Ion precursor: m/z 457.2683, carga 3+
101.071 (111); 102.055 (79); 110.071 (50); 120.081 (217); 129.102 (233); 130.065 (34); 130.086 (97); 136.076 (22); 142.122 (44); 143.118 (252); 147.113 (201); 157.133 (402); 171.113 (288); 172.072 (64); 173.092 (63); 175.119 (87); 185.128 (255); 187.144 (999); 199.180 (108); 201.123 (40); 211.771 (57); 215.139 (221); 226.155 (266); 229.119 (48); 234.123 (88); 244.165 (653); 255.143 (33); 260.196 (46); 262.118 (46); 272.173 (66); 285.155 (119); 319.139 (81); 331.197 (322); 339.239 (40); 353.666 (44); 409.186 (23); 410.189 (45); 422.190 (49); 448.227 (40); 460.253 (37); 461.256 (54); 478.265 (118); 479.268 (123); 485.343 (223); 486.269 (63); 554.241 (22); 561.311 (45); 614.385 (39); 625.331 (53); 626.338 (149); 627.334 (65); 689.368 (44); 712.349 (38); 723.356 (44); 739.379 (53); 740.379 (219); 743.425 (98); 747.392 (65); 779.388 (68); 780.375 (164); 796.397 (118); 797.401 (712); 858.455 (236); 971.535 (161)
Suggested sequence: TLALLDEEPKIK
Estimated probability: 99%
Alternatives: nothing close
Modifications: none; Mass error: -2.5 ppm; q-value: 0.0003; Species: Mus musculus; Measured neutral mass: 1368.783 Da
Ions assigned: 102.06 = Imm-E; 129.10 = y1-H2O; 130.09 = y1-NH3; 147.11 = y1; 187.14 = a2; 215.14 = b2; 260.20 = y2; 339.24 = int(PKI); 485.34 = y4; 486.27 = y8^2; 614.39 = y5; 743.43 = y6; 858.46 = y7; 971.54 = y8

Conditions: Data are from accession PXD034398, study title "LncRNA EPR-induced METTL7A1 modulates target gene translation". The sample was taken from Mus musculus. The digesting enzyme was trypsin. Spectra were acquired on Q Exactive.